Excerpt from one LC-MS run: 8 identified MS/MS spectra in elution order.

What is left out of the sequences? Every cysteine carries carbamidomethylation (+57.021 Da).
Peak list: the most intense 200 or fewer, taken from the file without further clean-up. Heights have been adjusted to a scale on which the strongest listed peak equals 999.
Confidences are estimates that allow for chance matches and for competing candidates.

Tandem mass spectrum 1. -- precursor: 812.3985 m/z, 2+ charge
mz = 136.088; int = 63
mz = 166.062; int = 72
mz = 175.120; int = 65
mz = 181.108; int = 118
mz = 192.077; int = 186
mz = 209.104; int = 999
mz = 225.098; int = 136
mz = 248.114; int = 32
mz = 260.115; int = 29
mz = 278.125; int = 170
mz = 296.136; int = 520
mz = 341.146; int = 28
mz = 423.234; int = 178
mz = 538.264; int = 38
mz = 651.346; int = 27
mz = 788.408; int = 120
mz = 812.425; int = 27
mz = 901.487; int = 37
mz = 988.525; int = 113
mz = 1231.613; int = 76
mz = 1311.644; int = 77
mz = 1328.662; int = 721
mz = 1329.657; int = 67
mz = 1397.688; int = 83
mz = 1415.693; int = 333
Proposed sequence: AHSPNESLHLDTFR 0.99
Assigned peaks: 175.120 is y1, 181.108 is a2, 209.104 is b2, 225.098 is internal HS, 278.125 is b3-H2O, 296.136 is b3, 341.146 is internal PNE, 423.234 is y3, 538.264 is y4, 651.346 is y5, 788.408 is y6, 901.487 is y7, 988.525 is y8, 1231.613 is y10, 1311.644 is y11-NH3, 1328.662 is y11, 1329.657 is y11 M+1, 1397.688 is y12-H2O, 1415.693 is y12

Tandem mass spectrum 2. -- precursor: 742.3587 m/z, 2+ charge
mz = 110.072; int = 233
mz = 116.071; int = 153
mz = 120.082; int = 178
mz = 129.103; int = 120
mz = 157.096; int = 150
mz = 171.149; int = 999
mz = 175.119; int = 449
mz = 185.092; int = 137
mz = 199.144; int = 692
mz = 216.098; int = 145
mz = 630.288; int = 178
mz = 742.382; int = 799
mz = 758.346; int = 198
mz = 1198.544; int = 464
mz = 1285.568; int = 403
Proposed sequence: VVSPDDLQYYER 0.90
Assigned peaks: 157.096 is internal SP-CO, 171.149 is a2, 175.119 is y1, 185.092 is internal SP, 199.144 is b2, 630.288 is y4, 758.346 is y5, 1198.544 is y9, 1285.568 is y10

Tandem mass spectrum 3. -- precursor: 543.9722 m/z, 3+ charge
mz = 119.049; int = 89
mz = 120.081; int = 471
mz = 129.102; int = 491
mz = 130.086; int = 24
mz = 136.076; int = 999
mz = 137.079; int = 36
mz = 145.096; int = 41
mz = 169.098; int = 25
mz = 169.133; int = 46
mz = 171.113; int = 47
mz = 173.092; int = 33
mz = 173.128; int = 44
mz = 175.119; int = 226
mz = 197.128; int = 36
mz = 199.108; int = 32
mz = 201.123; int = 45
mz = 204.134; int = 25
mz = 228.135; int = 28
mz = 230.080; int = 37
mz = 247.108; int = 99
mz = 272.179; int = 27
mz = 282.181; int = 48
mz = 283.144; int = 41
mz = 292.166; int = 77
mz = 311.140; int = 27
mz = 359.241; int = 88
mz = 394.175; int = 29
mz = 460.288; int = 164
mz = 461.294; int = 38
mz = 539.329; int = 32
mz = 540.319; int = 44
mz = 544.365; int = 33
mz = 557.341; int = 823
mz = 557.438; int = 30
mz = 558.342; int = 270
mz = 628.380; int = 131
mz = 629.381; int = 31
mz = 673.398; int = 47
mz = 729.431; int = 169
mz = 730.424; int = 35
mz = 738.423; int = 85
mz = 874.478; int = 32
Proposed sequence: YKVSIFYTAPTAIR 0.99
Assigned peaks: 120.081 is F immonium, 136.076 is Y immonium, 137.079 is Y immonium M+1, 145.096 is internal TA-CO, 169.098 is internal AP, 171.113 is internal PT-CO, 173.092 is internal TA, 173.128 is internal SI-CO, 175.119 is y1, 199.108 is internal PT, 201.123 is internal SI, 283.144 is internal FY-CO, 292.166 is b2, 311.140 is internal FY, 359.241 is y3, 460.288 is y4, 461.294 is y4 M+1, 539.329 is y5-H2O, 540.319 is y5-NH3, 557.341 is y5, 558.342 is y5 M+1, 628.380 is y6, 629.381 is y6 M+1, 729.431 is y7, 738.423 is b6, 874.478 is y8-H2O

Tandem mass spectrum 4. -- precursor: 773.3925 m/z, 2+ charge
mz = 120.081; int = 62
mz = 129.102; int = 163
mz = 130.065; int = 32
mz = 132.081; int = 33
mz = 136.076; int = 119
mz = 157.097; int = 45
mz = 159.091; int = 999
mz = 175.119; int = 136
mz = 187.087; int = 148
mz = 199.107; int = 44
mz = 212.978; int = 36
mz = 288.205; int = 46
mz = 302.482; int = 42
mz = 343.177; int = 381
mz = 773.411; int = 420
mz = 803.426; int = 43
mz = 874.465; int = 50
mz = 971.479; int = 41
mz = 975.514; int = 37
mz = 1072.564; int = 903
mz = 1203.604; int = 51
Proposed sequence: GVWMPTAGELSEIR 0.99
Assigned peaks: 129.102 is a2, 157.097 is b2, 159.091 is W immonium, 175.119 is y1, 199.107 is internal PT, 288.205 is y2, 343.177 is b3, 803.426 is y7, 874.465 is y8, 975.514 is y9, 1072.564 is y10, 1203.604 is y11

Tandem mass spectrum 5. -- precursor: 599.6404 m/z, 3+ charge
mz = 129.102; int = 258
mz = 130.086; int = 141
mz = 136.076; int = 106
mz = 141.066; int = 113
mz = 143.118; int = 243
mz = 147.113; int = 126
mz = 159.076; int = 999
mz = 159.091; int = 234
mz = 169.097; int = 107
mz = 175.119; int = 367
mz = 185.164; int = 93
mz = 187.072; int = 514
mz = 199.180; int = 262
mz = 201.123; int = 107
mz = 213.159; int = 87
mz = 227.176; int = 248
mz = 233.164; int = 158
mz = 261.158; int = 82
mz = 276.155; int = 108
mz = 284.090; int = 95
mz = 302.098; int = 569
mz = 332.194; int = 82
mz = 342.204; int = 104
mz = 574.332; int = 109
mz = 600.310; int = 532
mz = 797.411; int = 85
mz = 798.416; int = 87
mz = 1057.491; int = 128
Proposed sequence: DADLILVMEHGDIVEK 0.90
Assigned peaks: 129.102 is y1-H2O, 130.086 is y1-NH3, 147.113 is y1, 159.076 is a2, 185.164 is internal LV-CO, 187.072 is b2, 199.180 is internal LI-CO, 213.159 is internal LV, 227.176 is internal LI, 276.155 is y2, 284.090 is b3-H2O, 302.098 is b3, 342.204 is internal DLI, 797.411 is y7, 798.416 is y7 M+1, 1057.491 is y9

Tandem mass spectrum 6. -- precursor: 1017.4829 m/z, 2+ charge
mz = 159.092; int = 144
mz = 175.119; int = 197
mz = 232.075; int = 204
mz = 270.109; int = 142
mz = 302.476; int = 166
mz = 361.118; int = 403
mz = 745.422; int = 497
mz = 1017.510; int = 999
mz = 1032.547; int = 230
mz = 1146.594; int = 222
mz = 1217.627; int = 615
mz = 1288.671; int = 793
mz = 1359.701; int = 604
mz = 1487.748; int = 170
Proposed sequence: ACEWQAAANGMVGLESALR 0.99
Assigned peaks: 159.092 is W immonium, 175.119 is y1, 232.075 is b2, 361.118 is b3, 745.422 is y7, 1032.547 is y10, 1146.594 is y11, 1217.627 is y12, 1288.671 is y13, 1359.701 is y14, 1487.748 is y15

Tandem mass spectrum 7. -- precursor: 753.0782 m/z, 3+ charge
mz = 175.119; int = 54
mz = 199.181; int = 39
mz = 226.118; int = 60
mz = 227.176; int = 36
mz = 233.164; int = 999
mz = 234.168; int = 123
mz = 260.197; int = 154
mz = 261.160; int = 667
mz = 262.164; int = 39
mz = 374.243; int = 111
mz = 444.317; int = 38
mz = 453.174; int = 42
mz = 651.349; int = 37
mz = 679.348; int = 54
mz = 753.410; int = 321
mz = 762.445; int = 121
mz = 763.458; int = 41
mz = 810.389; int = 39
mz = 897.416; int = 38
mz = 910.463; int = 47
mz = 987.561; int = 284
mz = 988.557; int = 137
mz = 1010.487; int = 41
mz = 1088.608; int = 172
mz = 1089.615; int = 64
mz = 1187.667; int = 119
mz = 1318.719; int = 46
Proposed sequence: IFILDEAHMVTPQGFNALLK 0.90
Assigned peaks: 199.181 is internal IL-CO, 226.118 is internal PQ, 227.176 is internal IL, 233.164 is a2, 234.168 is a2 M+1, 260.197 is y2, 261.160 is b2, 262.164 is b2 M+1, 374.243 is b3, 444.317 is y4, 453.174 is internal DEAH, 651.349 is y12-NH3 2+, 762.445 is y7, 987.561 is y9, 988.557 is y9 M+1, 1088.608 is y10, 1089.615 is y10 M+1, 1187.667 is y11, 1318.719 is y12

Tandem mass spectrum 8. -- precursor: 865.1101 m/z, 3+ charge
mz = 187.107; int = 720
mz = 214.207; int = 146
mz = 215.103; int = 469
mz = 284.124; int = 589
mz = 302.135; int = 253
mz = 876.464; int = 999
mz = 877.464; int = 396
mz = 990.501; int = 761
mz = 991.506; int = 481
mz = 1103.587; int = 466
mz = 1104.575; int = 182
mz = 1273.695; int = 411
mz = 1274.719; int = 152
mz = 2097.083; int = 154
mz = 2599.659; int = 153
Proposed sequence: DVSLASFDDSVIAGLINPSITAMTR 0.90
Assigned peaks: 187.107 is a2, 215.103 is b2, 284.124 is b3-H2O, 302.135 is b3, 876.464 is y8, 877.464 is y8 M+1, 990.501 is y9, 991.506 is y9 M+1, 1103.587 is y10, 1273.695 is y12

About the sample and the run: The sample material stems from Microbacterium sp. The protease used was trypsin. The instrument used was Q Exactive HF.